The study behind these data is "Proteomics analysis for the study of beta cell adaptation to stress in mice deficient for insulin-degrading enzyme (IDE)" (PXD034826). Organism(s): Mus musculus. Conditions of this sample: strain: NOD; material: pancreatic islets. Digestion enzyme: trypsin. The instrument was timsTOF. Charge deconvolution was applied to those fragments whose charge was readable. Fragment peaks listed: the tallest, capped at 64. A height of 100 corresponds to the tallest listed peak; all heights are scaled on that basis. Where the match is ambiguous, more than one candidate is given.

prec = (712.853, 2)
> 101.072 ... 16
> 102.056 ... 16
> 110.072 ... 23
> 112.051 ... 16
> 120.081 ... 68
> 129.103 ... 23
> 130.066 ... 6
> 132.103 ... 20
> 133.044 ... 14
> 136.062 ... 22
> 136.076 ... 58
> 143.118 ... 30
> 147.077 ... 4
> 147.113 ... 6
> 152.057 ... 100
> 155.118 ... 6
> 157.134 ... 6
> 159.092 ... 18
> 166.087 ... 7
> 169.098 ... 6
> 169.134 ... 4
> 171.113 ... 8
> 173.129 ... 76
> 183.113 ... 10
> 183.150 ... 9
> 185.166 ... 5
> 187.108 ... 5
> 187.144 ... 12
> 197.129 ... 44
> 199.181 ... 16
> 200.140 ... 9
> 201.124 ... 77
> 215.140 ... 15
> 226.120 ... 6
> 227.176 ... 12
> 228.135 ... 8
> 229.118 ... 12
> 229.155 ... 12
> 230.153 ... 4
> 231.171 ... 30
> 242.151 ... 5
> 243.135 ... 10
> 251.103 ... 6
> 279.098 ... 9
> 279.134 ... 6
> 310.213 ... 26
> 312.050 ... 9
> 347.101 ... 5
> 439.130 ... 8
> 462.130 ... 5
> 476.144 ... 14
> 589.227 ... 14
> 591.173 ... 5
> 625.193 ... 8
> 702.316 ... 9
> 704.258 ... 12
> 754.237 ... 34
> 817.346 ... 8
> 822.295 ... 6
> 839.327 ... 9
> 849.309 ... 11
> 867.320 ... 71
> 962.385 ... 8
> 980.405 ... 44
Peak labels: {"102.056": "immonium E", "132.103": "y1", "133.044": "immonium C(cam)", "136.076": "immonium Y", "231.171": "y2", "251.103": "a2", "279.098": "b2", "347.101": "internal C[+57.0215]GE", "439.130": "b3", "462.130": "internal DC[+57.0215]GE", "476.144": "internal C[+57.0215]GEE", "625.193": "b5", "754.237": "b6", "839.327": "a7", "849.309": "b7-18", "867.320": "b7", "980.405": "b8"}
Best candidate: YDC[+57.0215]GEEILITVL (prob. 99%)
Modified residues: carbamidomethylation on C3
Formula: C63H101N13O22S
Calculated monoisotopic mass: 1423.6905 Da
Share of listed intensity explained: 31%
Bond coverage: 8 of 11
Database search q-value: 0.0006
Source protein: Eukaryotic translation initiation factor 5A-1 (Eif5a, P63242)
Species: Mus musculus
Neutral mass: 1423.691 Da
Cleavage: one end was not made by the enzyme
Order not shown by the fragments: Y1-D2, G4-E5, I9-T10